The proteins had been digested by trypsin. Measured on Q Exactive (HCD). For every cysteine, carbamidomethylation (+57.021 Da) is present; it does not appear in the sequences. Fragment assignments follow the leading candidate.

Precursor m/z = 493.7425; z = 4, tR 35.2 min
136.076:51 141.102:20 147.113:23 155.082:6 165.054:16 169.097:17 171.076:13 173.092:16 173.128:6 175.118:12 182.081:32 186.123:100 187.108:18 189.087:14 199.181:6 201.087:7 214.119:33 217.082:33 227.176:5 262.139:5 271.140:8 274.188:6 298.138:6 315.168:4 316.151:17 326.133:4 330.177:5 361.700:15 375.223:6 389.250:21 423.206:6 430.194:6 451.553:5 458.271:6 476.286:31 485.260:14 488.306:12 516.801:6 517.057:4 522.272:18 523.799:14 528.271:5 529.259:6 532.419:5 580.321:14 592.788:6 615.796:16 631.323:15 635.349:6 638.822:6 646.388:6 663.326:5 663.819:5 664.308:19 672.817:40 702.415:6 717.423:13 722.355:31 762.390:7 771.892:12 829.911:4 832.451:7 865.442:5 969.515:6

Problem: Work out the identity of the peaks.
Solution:
a2	186.123
y11++	672.817
b2	214.119
int TD	217.082
y3	476.286
y12++	722.355
y1	147.113
y2	389.250
y11-NH3++	664.308
int VTD	316.151
y10++	615.796
y8++	485.260
int TD-CO	189.087
y6	717.423
y13++	771.892
y7	832.451
b5	529.259
y8	969.515
b3-NH3	298.138
y3-H2O	458.271
b4	430.194
y5	646.388
y11-H2O++	663.819
int SK[GG]	330.177
b3	315.168

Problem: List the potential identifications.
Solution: NVTDVVNTCHDAGISK[GG]K
Match probability: 98%
Other candidates: none in contention